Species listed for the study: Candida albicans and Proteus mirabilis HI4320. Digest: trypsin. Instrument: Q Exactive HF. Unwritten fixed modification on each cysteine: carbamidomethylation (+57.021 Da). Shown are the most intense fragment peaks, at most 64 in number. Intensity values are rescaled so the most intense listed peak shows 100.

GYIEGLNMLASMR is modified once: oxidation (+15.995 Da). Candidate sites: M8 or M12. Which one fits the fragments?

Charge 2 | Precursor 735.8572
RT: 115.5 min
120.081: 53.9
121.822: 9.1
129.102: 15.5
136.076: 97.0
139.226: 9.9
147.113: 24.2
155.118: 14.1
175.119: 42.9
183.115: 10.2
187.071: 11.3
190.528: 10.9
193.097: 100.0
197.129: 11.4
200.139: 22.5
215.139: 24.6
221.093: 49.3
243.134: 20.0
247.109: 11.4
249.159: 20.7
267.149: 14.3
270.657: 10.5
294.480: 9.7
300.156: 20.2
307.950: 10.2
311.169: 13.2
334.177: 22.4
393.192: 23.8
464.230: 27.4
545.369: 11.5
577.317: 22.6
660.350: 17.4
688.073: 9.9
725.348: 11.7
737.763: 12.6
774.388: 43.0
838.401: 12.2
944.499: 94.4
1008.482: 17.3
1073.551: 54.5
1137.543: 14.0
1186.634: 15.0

y3 at 393.192, y4 at 464.230 and y5 at 577.317 can be explained by M8 but not by M12. The modification lies on M8, hence GYIEGLNM[Oxidation]LASMR.

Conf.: secure
Ion assignments: 136.076 imm. Y; 175.119 y1; 187.071 internal-EG; 193.097 a2; 215.139 internal-IE-CO; 221.093 b2; 243.134 internal-IE; 300.156 internal-IEG; 334.177 b3; 393.192 y3; 464.230 y4; 577.317 y5; 660.350 y6-CH4SO; 838.401 y7; 944.499 y9-CH4SO; 1137.543 y10; 1186.634 y11-CH4SO